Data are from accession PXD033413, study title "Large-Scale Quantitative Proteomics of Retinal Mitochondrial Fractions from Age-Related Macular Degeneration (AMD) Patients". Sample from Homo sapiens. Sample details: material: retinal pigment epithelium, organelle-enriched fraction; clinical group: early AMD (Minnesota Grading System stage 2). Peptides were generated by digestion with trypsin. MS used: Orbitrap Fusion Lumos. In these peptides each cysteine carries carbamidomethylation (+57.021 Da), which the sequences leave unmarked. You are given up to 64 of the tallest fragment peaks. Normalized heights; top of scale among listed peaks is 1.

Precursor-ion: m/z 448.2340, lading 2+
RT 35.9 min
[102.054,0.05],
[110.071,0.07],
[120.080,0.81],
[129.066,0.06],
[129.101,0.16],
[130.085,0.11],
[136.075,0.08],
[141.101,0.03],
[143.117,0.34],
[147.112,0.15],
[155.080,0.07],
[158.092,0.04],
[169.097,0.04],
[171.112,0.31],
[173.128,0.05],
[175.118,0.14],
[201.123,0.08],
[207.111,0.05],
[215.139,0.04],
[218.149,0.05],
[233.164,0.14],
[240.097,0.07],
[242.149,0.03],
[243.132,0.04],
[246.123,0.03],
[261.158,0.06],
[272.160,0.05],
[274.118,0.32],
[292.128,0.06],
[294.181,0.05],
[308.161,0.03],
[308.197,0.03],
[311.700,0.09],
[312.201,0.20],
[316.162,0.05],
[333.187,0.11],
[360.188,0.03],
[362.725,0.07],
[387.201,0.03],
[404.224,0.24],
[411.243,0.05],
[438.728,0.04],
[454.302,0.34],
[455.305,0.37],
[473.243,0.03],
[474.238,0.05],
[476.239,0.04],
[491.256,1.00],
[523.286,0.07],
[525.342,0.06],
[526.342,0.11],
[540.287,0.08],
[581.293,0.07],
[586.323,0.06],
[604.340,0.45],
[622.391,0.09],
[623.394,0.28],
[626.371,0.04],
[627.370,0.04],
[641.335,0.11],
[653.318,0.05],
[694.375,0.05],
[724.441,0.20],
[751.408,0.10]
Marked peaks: {"y(1) +R": 175.118, "y(3) +GT": 333.187, "y(4) +A": 404.224, "y(5) +S": 491.256, "y(6) +L": 604.340, "y(7) +F": 751.408, "b(3) +GSF": 292.128, "y(1)-17": 158.092, "y(3)-17": 316.162, "y(5)-18": 473.243, "y(6)-18": 586.323, "b(3)-18": 274.118, "b(4)-18": 387.201, "b(5)-18": 474.238, "int(AG)": 129.066, "int(LS-28)": 173.128, "int(LS)": 201.123, "int(FL-28)": 233.164, "int(FL)": 261.158, "int(LSA)": 272.160, "immonium F": 120.080}
Call: GSFLSAGTR [99%]
Modified residues: none
Molecular formula: C38H62N12O13
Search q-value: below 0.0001
From protein: Retinal guanylyl cyclase 1 (GUCY2D, Q02846)
Residues: 425-433
Protein's organism: Homo sapiens
Observed mass: 894.453 Da
Order taken from the database: G1-S2, G7-T8